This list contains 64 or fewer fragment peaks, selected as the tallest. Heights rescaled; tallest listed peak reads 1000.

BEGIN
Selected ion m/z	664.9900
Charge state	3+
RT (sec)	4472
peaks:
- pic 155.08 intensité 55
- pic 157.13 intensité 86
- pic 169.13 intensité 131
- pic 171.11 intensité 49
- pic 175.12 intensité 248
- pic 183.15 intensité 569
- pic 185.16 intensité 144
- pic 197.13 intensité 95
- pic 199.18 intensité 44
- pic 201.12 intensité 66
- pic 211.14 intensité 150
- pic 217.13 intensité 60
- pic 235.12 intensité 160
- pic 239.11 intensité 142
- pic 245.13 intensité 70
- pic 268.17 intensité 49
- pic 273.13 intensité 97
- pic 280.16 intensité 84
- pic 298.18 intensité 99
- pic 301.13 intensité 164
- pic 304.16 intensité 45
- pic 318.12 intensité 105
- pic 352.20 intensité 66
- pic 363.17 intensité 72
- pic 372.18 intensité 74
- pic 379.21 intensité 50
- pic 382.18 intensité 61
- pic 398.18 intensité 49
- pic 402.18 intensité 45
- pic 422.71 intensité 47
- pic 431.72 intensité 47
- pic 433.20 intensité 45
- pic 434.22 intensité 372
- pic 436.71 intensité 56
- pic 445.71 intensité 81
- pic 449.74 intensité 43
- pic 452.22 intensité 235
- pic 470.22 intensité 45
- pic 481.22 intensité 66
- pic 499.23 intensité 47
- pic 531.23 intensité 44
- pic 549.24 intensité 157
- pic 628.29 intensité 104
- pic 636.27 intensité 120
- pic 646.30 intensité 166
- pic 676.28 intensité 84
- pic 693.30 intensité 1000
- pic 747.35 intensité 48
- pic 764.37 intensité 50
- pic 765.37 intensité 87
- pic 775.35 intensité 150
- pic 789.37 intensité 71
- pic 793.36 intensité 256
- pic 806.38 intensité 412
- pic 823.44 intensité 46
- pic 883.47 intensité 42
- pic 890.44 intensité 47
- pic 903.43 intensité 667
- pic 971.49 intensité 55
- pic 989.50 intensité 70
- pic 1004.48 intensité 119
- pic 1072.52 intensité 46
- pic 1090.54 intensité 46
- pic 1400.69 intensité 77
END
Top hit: FPHYTFPVTPLGSDVC(+57.02)R [firm, 99%]
PTMs: carbamidomethylation on C16; Elemental formula: C92H133N23O25S; Intensity explained: 80%; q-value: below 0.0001; Protein match: DUF3422 domain-containing protein (NITMOv2_3590, A0A0K2GH96); Measured neutral mass: 1991.948 Da; Order not shown by the fragments: F1-P2, Y4-T5, V15-C16
Identified fragments:
169.13 internal-PV-CO
171.11 internal-LG
175.12 y1
183.15 internal-PL-CO
197.13 internal-PV
201.12 internal-VT
211.14 internal-PL
217.13 a2
235.12 internal-PH
245.13 b2
268.17 internal-PLG
273.13 internal-HY-CO
280.16 internal-PVT-H2O
298.18 internal-PVT
301.13 internal-HY
318.12 y2-NH3
382.18 b3
398.18 internal-PHY
402.18 internal-HYT
434.22 y3
436.71 b7-H2O^2
445.71 b7^2
452.22 y8^2
470.22 internal-PLGSD
499.23 internal-PHYT
531.23 y4-H2O
549.24 y4
628.29 b5-H2O
636.27 y5
646.30 b5
693.30 y6
765.37 a6
775.35 b6-H2O
793.36 b6
806.38 y7
903.43 y8
1004.48 y9
1072.52 b9-H2O
1090.54 b9

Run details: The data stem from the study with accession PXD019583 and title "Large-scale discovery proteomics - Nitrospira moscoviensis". Sample: Nitrospira moscoviensis. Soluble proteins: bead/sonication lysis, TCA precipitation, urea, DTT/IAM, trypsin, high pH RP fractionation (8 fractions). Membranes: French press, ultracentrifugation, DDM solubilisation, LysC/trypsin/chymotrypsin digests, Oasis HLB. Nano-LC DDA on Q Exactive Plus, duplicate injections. The sample: run type: fraction series; strain: M-1; genome: NZ_CP011801.1; material: cells; medium: NOB mineral salts medium with nitrite; setting: membrane bioreactor, steady state; extract: soluble protein fraction, high pH reversed-phase fractionated; fraction: high pH fraction 8. Digestion enzyme: trypsin.